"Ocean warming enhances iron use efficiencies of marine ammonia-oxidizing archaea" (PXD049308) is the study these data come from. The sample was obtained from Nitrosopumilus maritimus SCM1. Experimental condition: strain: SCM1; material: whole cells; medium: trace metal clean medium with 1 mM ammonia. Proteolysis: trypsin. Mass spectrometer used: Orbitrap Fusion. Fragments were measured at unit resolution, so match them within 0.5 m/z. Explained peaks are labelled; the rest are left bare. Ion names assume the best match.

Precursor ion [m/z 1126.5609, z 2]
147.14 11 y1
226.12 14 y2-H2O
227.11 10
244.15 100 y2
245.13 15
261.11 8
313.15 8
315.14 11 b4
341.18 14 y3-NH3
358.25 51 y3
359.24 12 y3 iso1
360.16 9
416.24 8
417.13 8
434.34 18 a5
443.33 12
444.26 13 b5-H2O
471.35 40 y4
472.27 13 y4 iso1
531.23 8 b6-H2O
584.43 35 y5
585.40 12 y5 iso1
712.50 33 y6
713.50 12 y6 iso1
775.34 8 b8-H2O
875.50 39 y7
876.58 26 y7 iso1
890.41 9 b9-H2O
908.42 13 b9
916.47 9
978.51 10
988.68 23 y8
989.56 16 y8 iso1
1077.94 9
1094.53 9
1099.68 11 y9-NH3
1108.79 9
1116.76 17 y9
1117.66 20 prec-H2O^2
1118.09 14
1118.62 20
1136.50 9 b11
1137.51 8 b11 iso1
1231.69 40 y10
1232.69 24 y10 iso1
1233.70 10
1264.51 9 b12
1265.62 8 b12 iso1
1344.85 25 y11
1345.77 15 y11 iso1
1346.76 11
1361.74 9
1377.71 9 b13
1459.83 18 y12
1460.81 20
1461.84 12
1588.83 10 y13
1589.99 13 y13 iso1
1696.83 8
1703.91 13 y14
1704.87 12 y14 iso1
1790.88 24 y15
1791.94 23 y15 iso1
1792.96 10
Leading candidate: VGTGFSDEDLDQLYQILNPK (almost certain, 99%)
Calculated mass: 2251.1008 Da
Precursor error: +2.8 ppm
Intensity explained: 78%
Cleavages seen: 16 of 19
Protein match: DNA ligase (lig, A9A3K1)
Protein's organism: Nitrosopumilus maritimus
Stretches of unproven order: V1-G4